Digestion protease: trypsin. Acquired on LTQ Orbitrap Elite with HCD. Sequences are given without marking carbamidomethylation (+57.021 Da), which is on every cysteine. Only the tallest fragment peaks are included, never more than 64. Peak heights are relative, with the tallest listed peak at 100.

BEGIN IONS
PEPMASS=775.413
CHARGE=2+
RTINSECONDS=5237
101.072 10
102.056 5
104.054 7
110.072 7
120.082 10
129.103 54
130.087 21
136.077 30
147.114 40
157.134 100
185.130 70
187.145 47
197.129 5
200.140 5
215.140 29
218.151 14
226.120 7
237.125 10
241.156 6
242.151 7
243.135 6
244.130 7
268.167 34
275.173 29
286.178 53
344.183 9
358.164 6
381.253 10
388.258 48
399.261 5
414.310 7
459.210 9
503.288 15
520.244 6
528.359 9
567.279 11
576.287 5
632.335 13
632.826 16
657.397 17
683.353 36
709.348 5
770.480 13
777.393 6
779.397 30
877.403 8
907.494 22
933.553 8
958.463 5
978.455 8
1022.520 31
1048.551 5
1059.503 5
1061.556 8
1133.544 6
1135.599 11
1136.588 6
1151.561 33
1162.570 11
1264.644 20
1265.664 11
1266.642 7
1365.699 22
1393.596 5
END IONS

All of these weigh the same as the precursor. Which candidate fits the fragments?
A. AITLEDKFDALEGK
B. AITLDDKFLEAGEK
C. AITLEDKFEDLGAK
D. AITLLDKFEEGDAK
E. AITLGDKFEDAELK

C, sequence AITLEDKFEDLGAK.

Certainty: secure, 99%
Matched peaks:
* 102.056 = E immonium
* 120.082 = F immonium
* 129.103 = y1-H2O
* 130.087 = y1-NH3
* 147.114 = y1
* 157.134 = a2
* 185.130 = b2
* 187.145 = IT-CO internal
* 197.129 = IT-H2O internal
* 200.140 = y2-H2O
* 215.140 = IT internal
* 218.151 = y2
* 242.151 = LGA internal
* 243.135 = LE internal
* 244.130 = DK internal
* 268.167 = b3-H2O
* 275.173 = y3
* 286.178 = b3
* 344.183 = TLE internal
* 358.164 = LED internal
* 381.253 = b4-H2O
* 388.258 = y4
* 399.261 = b4
* 459.210 = TLED internal
* 503.288 = y5
* 520.244 = EDKF internal
* 567.279 = y10-H2O++
* 576.287 = y10++
* 632.335 = y6
* 632.826 = y11++
* 683.353 = y12++
* 779.397 = y7
* 907.494 = y8
* 1022.520 = y9
* 1133.544 = y10-H2O
* 1151.561 = y10
* 1162.570 = b10
* 1264.644 = y11
* 1365.699 = y12